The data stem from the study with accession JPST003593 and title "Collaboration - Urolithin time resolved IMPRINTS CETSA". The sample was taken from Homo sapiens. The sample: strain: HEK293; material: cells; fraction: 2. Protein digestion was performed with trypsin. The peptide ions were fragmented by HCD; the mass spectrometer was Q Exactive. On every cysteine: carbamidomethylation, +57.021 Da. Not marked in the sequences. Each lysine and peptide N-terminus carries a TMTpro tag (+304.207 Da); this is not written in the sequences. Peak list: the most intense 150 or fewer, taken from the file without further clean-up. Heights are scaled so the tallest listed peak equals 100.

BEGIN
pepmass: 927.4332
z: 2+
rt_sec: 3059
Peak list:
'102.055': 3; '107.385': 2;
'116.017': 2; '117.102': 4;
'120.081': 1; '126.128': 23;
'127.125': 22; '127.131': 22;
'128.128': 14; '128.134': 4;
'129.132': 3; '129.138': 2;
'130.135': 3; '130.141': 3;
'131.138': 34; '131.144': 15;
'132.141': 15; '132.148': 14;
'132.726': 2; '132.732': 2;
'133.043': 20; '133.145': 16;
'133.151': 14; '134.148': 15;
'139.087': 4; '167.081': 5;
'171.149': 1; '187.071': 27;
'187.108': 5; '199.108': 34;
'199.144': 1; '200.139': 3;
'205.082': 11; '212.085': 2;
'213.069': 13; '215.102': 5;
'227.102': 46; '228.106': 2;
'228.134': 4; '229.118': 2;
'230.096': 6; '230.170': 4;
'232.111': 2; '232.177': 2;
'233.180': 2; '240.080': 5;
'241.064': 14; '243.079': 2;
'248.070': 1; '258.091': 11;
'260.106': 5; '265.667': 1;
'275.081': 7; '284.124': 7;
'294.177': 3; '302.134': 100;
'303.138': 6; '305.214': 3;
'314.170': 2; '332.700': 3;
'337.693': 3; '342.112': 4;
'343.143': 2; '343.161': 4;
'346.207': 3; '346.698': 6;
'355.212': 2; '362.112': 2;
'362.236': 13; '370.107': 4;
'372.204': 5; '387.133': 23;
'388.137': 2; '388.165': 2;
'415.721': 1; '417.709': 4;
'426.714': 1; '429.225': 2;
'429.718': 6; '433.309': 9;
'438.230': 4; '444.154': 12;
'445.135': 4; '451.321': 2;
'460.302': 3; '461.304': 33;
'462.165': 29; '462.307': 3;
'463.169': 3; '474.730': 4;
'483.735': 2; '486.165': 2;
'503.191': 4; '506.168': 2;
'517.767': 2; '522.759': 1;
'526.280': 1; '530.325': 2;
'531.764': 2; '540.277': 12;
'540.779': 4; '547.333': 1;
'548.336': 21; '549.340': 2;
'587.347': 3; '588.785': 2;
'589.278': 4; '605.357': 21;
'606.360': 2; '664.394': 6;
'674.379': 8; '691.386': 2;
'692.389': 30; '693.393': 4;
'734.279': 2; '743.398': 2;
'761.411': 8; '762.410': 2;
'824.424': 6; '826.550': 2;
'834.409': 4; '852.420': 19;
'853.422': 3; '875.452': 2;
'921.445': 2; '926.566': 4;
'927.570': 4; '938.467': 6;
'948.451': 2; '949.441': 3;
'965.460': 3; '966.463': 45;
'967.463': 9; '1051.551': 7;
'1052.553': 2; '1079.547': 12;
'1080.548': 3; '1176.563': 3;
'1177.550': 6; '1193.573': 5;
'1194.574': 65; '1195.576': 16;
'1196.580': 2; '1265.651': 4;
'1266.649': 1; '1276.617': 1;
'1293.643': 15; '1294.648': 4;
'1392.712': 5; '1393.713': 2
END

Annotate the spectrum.
205.082 y2 +EG | 302.134 y3 +P | 462.165 y4 +C | 362.236 b1 +G | 461.304 b2 +V | 548.336 b3 +S | 605.357 b4 +G | 692.389 b5 +S | 852.420 b6 +C | 966.463 b7 +N | 1079.547 b8 +I | 1194.574 b9 +D | 1293.643 b10 +V | 1392.712 b11 +V | 187.071 y2-18 | 284.124 y3-18 | 444.154 y4-18 | 530.325 b3-18 | 587.347 b4-18 | 674.379 b5-18 | 834.409 b6-18 | 948.451 b7-18 | 949.441 b7-17 | 1176.563 b9-18 | 1177.550 b9-17 | 1276.617 b10-17 | 433.309 a2 | 664.394 a5 | 824.424 a6 | 938.467 a7 | 1051.551 a8 | 1265.651 a10 | 171.149 int. VV-28 | 187.108 int. VS | 199.108 int. PE-28 | 199.144 int. VV | 200.139 int. NI-28 | 215.102 int. DV | 227.102 int. PE | 228.134 int. NI | 229.118 int. ID | 230.096 int. CP-28 | 232.111 int. VC-28 | 248.070 int. SC | 258.091 int. CP | 260.106 int. VC | 275.081 int. CN | 314.170 int. DVV | 343.161 int. NID | 362.112 int. SCN | 387.133 int. CPE | 388.165 int. CNI | 503.191 int. CNID | 102.055 imm E | 133.043 imm C(cam) | 305.214 cleaved tag | 126.128 reporter | 127.125 reporter | 127.131 reporter | 128.128 reporter | 128.134 reporter | 129.132 reporter | 129.138 reporter | 130.135 reporter | 130.141 reporter | 131.138 reporter | 131.144 reporter | 132.141 reporter | 132.148 reporter | 133.145 reporter | 133.151 reporter | 134.148 reporter | 228.106 int. PE 13C | 303.138 y3 13C | 388.137 int. CPE 13C | 462.307 b2 13C | 463.169 y4 13C | 549.340 b3 13C | 606.360 b4 13C | 693.393 b5 13C | 853.422 b6 13C | 967.463 b7 13C | 1052.553 a8 13C | 1080.548 b8 13C | 1195.576 b9 13C | 1196.580 b9 13C2 | 1266.649 a10 13C | 1294.648 b10 13C | 1393.713 b11 13C

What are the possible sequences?
GVSGSCNIDVVCPEG - 99%